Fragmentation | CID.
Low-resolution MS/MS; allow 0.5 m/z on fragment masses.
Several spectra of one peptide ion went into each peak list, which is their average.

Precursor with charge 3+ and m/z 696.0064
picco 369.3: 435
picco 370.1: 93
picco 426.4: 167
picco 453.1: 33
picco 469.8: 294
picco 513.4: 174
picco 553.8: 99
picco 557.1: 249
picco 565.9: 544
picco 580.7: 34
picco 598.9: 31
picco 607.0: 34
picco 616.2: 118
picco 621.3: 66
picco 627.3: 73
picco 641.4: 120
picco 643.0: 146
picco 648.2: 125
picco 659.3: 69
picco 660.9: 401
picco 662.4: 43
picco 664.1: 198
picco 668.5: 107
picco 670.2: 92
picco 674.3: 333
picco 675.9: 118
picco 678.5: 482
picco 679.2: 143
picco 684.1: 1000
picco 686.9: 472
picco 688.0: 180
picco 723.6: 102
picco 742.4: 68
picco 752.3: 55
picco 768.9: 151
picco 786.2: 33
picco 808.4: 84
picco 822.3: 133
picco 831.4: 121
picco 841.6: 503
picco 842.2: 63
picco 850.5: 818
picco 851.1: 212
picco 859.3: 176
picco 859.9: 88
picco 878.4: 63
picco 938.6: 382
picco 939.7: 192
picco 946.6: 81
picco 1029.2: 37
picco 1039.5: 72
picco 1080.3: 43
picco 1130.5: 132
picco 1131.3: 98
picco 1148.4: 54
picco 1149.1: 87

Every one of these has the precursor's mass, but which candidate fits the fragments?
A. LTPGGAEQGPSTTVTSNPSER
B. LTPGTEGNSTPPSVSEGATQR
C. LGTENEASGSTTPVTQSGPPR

The answer is C.

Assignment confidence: confident
Annotation:
369.3 → y3
426.4 → y4
513.4 → y5
641.4 → y6
742.4 → y7
841.6 → y8
938.6 → y9
469.8 → y9^2
1039.5 → y10
643.0 → y13^2
946.6 → b10
723.6 → b15^2
627.3 → b6-NH3
565.9 → b12-H2O^2
664.1 → b14-H2O^2
850.5 → b18-H2O^2
370.1 → y3 iso1
939.7 → y9 iso1